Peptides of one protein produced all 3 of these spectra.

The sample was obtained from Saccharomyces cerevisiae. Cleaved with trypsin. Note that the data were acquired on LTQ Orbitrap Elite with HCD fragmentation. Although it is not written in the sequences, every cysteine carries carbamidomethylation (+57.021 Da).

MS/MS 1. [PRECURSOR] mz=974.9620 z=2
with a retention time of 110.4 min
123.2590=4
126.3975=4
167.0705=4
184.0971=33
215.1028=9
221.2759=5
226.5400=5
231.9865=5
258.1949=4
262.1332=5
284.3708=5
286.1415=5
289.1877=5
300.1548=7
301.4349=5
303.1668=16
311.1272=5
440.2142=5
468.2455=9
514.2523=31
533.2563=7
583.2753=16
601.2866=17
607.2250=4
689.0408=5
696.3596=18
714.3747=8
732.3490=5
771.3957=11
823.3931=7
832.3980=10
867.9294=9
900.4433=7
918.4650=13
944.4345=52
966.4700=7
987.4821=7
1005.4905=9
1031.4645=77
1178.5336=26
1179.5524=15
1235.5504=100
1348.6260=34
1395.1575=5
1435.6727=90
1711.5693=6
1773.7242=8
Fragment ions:
- 215.1028: b2
- 286.1415: b3
- 289.1877: y3
- 300.1548: internal AK(+100.02)
- 514.2523: b4
- 533.2563: y5
- 583.2753: b5-H2O
- 601.2866: b5
- 696.3596: b6-H2O
- 714.3747: b6
- 732.3490: y7
- 771.3957: b7
- 823.3931: y15-H2O++
- 832.3980: y15++
- 867.9294: y16++
- 900.4433: b8-H2O
- 918.4650: b8
- 944.4345: y9
- 987.4821: b9-H2O
- 1005.4905: b9
- 1031.4645: y10
- 1178.5336: y11
- 1235.5504: y12
- 1348.6260: y13
- 1435.6727: y14
Match: DVAK(+100.02)SLGFSPDAQDEAAK
Estimated probability: 99%

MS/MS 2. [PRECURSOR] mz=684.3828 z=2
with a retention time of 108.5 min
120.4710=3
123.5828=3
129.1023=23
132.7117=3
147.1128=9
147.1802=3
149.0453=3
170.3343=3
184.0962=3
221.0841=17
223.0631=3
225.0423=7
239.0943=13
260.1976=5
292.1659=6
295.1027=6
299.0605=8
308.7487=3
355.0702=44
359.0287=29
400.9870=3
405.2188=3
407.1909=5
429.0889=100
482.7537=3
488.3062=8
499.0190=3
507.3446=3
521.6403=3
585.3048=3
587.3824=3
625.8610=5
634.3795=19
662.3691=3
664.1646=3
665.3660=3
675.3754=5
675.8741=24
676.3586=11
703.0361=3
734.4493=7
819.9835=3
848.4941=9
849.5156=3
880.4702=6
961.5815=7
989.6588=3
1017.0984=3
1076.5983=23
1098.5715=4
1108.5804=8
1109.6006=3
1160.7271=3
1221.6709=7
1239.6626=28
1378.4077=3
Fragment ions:
- 129.1023: y1-H2O
- 147.1128: y1
- 260.1976: y2
- 292.1659: b2
- 407.1909: b3
- 488.3062: y3
- 587.3824: y4
- 675.3754: precursor-H2O++
- 675.8741: precursor-NH3++
- 734.4493: y5
- 848.4941: y6
- 880.4702: b7
- 961.5815: y7
- 1076.5983: y8
- 1108.5804: b8
- 1221.6709: b9
- 1239.6626: y9
Match: KYDLNFVK(+100.02)LK
Estimated probability: 99%

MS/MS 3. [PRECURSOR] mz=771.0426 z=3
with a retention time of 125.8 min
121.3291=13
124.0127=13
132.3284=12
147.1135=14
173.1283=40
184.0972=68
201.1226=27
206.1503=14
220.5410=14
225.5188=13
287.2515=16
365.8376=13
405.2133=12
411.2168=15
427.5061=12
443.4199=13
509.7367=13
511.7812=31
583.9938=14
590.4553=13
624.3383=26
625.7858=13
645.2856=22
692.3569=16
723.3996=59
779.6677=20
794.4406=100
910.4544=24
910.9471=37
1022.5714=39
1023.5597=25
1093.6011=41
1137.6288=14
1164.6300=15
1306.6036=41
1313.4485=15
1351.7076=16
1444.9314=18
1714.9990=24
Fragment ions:
- 147.1135: y1
- 173.1283: a2
- 201.1226: b2
- 405.2133: b4
- 511.7812: y8++
- 624.3383: y5
- 723.3996: y6
- 794.4406: y7
- 910.4544: y16++
- 1022.5714: y8
- 1093.6011: y9
- 1164.6300: y10
Match: SLGFSPDAQDEAAK(+100.02)AVSNLYK
Estimated probability: 99%

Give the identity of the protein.
Succinate--CoA ligase [ADP-forming] subunit beta, mitochondrial (LSC2, P53312).

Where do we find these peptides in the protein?
DVAKSLGFSPDAQDEAAK (199-216), SLGFSPDAQDEAAKAVSNLYK (203-223), KYDLNFVKLK (287-296).

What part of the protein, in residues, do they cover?
35 of 427 amino acid residues (8%).